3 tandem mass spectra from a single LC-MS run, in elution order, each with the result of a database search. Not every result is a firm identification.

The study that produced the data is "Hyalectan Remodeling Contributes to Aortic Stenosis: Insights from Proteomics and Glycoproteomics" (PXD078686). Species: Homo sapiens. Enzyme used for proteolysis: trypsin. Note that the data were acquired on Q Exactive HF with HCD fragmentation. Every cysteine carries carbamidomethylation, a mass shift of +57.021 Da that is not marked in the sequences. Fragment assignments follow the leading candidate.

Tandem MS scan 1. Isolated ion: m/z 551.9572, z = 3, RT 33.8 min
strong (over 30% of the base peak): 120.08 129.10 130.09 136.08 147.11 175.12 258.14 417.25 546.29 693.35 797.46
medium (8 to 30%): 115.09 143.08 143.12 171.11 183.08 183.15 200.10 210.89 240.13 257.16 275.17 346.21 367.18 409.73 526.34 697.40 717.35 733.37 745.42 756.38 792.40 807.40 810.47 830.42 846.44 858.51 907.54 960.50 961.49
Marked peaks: none
Hits: no peptide assigned

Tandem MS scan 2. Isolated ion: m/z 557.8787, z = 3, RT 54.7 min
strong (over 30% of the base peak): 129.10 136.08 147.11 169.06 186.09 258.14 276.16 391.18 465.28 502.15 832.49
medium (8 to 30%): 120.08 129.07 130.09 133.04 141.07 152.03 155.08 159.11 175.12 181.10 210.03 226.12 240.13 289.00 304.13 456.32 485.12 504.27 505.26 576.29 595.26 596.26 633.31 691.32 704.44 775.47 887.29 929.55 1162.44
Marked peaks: none
Hits: unassigned

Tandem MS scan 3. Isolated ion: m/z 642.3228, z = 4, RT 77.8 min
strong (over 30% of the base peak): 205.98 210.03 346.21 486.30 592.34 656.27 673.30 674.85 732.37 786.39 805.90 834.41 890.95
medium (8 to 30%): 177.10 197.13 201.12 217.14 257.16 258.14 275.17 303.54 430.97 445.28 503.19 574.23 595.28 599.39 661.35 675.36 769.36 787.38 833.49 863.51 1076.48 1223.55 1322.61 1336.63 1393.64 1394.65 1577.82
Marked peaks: 275.17 [y2] | 346.21 [y3] | 445.28 [y4] | 592.34 [y5] | 674.85 [y12++] | 732.37 [y13++] | 805.90 [y14++] | 834.41 [y15++] | 890.95 [y16++] | 574.23 [b5] | 673.30 [b6] | 786.39 [b7] | 257.16 [y2-H2O] | 258.14 [y2-NH3] | 656.27 [b6-NH3] | 769.36 [b7-NH3] | 503.19 [internal CNLD]
Hits:
* ACNLDVILGFDGSRDQNVFVAQK 99%
Elemental formula: C111H176N32O36S | Monoisotopic mass: 2565.2646 Da | Cleavages seen: 11 of 22 | Protein's organism: Homo sapiens